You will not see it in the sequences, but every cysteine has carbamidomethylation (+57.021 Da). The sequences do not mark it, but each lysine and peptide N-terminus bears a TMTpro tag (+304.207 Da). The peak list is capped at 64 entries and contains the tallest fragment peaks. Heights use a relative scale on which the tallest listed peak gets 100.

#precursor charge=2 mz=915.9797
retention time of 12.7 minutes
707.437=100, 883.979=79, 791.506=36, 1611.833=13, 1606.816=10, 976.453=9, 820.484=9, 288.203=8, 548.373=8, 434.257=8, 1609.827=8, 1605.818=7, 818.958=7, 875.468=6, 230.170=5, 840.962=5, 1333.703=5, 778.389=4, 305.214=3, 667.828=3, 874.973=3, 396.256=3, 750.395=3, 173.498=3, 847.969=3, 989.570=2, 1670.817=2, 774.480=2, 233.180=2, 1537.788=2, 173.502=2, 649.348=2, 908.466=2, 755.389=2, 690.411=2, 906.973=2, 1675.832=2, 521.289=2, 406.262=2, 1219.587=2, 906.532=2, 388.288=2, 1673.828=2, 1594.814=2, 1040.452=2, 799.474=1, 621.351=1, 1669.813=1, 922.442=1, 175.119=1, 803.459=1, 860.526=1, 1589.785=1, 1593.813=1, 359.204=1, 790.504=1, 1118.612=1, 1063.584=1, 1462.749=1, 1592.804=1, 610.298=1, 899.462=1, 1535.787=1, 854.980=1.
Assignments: intact tag (305.21); a1 (406.26); b1 (434.26); b2 (521.29); y2 (548.37); a3 (621.35); b3 (649.35); a4 (750.40); y4-NH3 (774.48); b4 (778.39); y4 (791.51); parent-CH4SO^2 (883.98); y5 (906.53); parent-H2O^2 (906.97); b6-CH4SO (976.45); y6-CH4SO (989.57); b6 (1040.45); y7-CH4SO (1118.61); b8-CH4SO (1219.59); y9-CH4SO (1333.70)
Proposed peptides:
#1 ESQEM(+15.99)DSRPK | firm
Monoisotopic mass: 1829.9439 Da | Precursor mass error: +0.5 ppm | Explained intensity: 43% | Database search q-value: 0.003 | Protein: Adaptin ear-binding coat-associated protein 1 (Necap1, P69682) | Position in protein: 139-148 | Order taken from the database: S7-R8, P9-K10

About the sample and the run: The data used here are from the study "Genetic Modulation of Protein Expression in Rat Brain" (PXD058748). This sample is of Rattus norvegicus origin. Sample details: material: whole brain. For digestion, trypsin was used. Note that the data were acquired on Orbitrap Fusion with HCD fragmentation.